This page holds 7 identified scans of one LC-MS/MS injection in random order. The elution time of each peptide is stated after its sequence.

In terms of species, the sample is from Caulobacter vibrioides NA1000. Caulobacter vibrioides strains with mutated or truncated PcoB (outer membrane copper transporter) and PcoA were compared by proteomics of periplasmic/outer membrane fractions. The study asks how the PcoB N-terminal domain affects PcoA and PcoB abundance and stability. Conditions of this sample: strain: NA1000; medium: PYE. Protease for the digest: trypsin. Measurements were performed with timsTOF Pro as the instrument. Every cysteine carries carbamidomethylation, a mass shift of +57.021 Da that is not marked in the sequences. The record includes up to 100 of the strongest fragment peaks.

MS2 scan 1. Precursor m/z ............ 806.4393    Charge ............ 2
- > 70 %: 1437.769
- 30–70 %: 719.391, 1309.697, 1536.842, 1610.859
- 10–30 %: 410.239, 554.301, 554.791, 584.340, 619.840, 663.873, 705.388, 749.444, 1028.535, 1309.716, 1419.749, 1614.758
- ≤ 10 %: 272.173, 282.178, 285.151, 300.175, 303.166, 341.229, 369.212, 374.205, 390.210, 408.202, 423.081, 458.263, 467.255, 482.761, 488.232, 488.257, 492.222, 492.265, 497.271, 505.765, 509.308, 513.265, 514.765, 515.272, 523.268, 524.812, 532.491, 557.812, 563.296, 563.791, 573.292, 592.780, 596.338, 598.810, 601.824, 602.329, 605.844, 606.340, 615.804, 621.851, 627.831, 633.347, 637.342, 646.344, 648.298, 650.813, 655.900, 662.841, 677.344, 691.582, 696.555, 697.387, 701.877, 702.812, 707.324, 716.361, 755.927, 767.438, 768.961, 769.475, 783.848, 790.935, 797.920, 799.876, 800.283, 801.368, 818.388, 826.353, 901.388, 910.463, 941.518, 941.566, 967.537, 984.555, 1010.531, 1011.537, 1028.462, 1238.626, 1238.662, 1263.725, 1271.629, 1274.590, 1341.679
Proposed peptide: IARPDLTSSSPIAQVG (99%)
Fragment annotation:
y(3) 303.17
b(3) 341.23
SPIA internal 369.21
y(4) 374.21
PIAQ internal 410.24
b(10)-18^2 505.77
PIAQV internal 509.31
b(10)^2 514.77
b(11)-18^2 554.30
b(11)-17^2 554.79
b(11)^2 563.30
y(6) 584.34
b(12)^2 619.84
b(13)-18^2 646.34
b(14)^2 719.39
b(7)-18 749.44
b(7) 767.44
precursor-17^2 797.92
b(9) 941.52
b(10)-18 1010.53
b(10)-18 iso1 1011.54
b(10) 1028.54
b(12) 1238.66
y(13) 1271.63
b(13) 1309.72
b(14)-18 1419.75
b(14) 1437.77
b(15) 1536.84
RT (min): 32.5

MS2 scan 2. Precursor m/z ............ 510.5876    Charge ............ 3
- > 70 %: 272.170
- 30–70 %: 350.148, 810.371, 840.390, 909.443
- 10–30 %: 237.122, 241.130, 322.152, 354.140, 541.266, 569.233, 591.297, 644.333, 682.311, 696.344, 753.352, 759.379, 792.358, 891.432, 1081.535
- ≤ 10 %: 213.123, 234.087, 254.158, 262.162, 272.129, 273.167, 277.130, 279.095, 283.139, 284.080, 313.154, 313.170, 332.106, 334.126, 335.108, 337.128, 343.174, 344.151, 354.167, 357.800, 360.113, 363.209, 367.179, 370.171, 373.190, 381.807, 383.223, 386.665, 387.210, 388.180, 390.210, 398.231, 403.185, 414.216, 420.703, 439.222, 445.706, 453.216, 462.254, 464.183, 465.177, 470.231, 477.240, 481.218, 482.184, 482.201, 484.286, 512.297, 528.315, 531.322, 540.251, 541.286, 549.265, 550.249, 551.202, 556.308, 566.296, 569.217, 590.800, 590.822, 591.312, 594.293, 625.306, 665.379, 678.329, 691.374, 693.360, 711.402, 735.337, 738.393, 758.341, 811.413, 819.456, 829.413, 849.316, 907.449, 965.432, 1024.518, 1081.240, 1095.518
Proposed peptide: YWVGALSGAHTDPR (99%)
Fragment annotation:
y(2)-18 254.16
y(2) 272.17
y(5)^2 313.15
a(2) 322.15
WVG internal 343.17
b(2) 350.15
HTD internal 354.14
y(3)-17 370.17
y(8)^2 420.70
y(4)-18 470.23
y(9)^2 477.24
y(11)^2 541.27
y(12)^2 590.80
y(5) 625.31
b(13)^2 678.33
y(6) 696.34
y(7)-18 735.34
y(7) 753.35
b(7)-18 759.38
y(8) 840.39
y(10) 1024.52
y(11) 1081.54
RT (min): 28.4

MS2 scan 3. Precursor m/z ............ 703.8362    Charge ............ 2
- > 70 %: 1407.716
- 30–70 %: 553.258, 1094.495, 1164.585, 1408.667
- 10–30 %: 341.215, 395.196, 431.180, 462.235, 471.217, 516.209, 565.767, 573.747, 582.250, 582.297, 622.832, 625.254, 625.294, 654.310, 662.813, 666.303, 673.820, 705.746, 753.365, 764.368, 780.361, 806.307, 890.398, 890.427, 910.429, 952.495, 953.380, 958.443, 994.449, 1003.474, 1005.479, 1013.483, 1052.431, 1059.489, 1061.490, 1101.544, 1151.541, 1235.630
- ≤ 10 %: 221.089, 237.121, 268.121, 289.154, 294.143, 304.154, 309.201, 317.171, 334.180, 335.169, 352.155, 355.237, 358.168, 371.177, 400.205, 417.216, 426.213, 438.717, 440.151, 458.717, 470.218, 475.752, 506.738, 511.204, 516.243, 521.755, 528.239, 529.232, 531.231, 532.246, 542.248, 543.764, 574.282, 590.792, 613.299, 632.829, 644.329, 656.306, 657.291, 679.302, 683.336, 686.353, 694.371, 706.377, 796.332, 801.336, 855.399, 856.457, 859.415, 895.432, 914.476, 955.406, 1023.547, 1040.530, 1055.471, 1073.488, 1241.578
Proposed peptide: GYIYQQTSATGAF (99%)
Fragment annotation:
b(2) 221.09
y(2) 237.12
y(3) 294.14
b(3) 334.18
y(4) 395.20
y(6) 553.26
b(5) 625.29
y(7) 654.31
b(6) 753.37
y(8)-18 764.37
y(9) 910.43
b(9)-18 994.45
y(10)-18 1055.47
y(10) 1073.49
b(12) 1241.58
RT (min): 35.3

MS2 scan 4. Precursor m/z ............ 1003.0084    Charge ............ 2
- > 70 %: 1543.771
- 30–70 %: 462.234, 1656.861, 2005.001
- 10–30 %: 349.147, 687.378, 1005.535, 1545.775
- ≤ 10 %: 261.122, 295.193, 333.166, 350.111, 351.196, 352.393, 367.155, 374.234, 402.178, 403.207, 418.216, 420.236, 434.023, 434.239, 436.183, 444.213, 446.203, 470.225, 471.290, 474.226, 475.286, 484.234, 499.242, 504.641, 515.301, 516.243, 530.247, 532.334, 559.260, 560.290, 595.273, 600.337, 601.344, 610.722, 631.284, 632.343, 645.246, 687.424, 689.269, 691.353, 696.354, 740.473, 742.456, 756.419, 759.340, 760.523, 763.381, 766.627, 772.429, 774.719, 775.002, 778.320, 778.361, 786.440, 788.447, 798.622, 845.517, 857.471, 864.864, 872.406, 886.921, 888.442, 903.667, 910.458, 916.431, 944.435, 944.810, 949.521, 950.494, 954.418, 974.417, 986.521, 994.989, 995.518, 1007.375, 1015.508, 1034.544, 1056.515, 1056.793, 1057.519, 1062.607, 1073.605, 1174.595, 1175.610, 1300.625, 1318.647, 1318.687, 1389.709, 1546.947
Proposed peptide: ANYLPGPDDIYVSPSQIR (99%)
Fragment annotation:
b(3) 349.15
a(4) 434.24
b(4) 462.23
PGPDDI internal 595.27
y(5) 600.34
y(6) 687.38
y(14)-18^2 763.38
y(7) 786.44
y(16)^2 910.46
y(8) 949.52
b(10) 1056.52
y(9) 1062.61
b(12)-18 1300.63
b(12) 1318.65
y(12) 1389.71
y(14) 1543.77
y(15) 1656.86
precursor 2005.00
RT (min): 43.0

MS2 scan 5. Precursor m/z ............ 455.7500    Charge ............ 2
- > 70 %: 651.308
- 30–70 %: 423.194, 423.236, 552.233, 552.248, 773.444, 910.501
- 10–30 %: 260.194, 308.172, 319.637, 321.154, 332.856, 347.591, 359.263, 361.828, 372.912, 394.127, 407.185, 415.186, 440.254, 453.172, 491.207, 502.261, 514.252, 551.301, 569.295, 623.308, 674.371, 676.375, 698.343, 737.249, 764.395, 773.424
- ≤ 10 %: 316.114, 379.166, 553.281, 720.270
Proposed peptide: HVADEVIK (99%)
Fragment annotation:
y(2) 260.19
b(3) 308.17
ADE internal 316.11
y(3) 359.26
b(4) 423.19
b(5) 552.25
b(6) 651.31
y(6) 674.37
b(7) 764.40
y(7) 773.44
precursor 910.50
RT (min): 17.4

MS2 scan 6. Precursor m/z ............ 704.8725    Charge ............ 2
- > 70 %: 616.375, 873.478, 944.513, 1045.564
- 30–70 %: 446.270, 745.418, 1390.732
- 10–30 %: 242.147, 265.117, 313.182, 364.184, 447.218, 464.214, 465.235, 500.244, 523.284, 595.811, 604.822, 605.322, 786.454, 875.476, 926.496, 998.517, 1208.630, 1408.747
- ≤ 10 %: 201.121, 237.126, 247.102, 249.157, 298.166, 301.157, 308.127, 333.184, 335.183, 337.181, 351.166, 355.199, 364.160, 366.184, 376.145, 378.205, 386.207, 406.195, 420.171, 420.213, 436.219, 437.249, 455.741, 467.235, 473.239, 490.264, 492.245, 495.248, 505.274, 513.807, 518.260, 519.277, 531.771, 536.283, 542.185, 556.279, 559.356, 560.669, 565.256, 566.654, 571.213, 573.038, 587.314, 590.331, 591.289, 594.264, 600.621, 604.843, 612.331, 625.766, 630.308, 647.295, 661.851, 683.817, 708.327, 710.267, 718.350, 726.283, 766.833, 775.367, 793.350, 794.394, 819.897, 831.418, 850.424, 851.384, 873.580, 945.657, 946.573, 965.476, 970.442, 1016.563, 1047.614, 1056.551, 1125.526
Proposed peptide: SLYTAQQ[Deamidated]GLISAR (99%)
Fragment annotation:
b(2) 201.12
YT internal 265.12
y(3) 333.18
b(3) 364.18
y(8)^2 437.25
y(4) 446.27
b(4)-18 447.22
YTAQ internal 464.21
b(4) 465.24
b(5)-18 518.26
y(10)^2 523.28
y(5) 559.36
y(11)-18^2 595.81
y(11)^2 604.82
y(11)^2 iso1 605.32
y(6) 616.38
b(6)-17 647.30
y(7) 745.42
b(7)-18 775.37
y(8) 873.48
y(9)-18 926.50
y(9) 944.51
y(10) 1045.56
y(11) 1208.63
precursor 1408.75
RT (min): 31.6

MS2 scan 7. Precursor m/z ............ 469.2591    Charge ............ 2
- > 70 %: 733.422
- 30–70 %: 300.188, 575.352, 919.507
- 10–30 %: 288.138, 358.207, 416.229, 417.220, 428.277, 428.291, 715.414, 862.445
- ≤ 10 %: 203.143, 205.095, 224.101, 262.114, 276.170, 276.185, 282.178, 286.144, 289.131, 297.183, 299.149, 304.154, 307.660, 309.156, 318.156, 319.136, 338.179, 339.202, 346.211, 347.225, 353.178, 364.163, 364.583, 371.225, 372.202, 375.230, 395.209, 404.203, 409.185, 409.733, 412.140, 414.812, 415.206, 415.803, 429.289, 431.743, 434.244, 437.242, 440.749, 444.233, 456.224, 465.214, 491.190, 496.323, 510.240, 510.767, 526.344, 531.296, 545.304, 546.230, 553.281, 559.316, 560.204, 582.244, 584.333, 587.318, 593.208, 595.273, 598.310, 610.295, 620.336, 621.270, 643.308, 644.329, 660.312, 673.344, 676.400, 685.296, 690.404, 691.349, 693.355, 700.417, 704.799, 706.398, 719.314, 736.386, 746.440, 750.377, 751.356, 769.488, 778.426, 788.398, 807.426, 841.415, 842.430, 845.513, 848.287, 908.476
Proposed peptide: GFGTFKPAL (99%)
Fragment annotation:
y(2) 203.14
b(2) 205.10
b(3) 262.11
y(3)-18 282.18
y(3) 300.19
y(7)-18^2 358.21
y(4) 428.29
y(8)-18^2 431.74
y(8)^2 440.75
b(5) 510.24
y(5) 575.35
y(6) 676.40
y(7)-18 715.41
y(7) 733.42
b(8)-18 788.40
RT (min): 38.5